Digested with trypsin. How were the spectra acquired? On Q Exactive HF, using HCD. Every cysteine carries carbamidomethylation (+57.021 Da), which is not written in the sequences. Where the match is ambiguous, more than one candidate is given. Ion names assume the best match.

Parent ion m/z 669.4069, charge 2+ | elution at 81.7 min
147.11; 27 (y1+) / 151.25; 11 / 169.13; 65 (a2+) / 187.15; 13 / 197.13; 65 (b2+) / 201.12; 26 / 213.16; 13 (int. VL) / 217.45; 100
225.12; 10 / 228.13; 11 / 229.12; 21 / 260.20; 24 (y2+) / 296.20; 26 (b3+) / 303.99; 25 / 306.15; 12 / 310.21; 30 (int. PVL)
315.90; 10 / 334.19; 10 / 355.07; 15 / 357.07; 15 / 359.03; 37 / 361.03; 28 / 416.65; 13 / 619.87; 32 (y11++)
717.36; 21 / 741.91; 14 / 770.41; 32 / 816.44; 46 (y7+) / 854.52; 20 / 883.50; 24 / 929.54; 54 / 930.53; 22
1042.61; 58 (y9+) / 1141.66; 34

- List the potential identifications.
  VPVLLEEQGIIK
Certainty: 99%